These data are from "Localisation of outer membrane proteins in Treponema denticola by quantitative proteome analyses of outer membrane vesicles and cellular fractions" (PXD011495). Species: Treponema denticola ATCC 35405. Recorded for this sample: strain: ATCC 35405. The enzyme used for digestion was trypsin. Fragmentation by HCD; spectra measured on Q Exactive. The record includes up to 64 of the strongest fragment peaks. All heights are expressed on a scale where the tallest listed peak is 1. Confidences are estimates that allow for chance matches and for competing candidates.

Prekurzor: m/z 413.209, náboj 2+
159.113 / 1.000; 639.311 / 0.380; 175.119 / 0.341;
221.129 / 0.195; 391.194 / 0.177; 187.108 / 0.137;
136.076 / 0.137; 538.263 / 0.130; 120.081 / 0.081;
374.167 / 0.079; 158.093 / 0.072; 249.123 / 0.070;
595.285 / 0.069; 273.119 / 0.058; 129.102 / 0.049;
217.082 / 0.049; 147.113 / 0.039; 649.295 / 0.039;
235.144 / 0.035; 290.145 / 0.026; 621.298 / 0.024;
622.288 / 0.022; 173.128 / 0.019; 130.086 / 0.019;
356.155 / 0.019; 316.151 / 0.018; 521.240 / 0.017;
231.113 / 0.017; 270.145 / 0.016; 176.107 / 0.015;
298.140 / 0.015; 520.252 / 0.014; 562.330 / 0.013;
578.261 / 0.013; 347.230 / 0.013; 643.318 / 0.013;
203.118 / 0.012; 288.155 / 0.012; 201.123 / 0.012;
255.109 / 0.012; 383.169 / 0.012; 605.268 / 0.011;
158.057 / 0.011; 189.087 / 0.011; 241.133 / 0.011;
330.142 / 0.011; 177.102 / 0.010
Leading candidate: SVTFTDR
Confidence: firm, 99%
PTMs: none | Theoretical neutral mass: 824.4028 Da | Share of listed intensity explained: 83% | Bonds covered: 5 of 6 | Protein's organism: Treponema denticola | Residues the ladder does not order: S1-V2
Assigned peaks:
175.119,y_1
290.145,y_2
391.194,y_3
538.263,y_4
639.311,y_5
187.108,b_2
288.155,b_3
158.093,y_1-NH3
273.119,y_2-NH3
374.167,y_3-NH3
520.252,y_4-H2O
521.240,y_4-NH3
621.298,y_5-H2O
622.288,y_5-NH3
270.145,b_3-H2O
159.113,a_2
173.128,internal VT-CO
189.087,internal TD-CO
201.123,internal VT
217.082,internal TD
221.129,internal TF-CO
231.113,internal TF-H2O
249.123,internal TF
120.081,imm F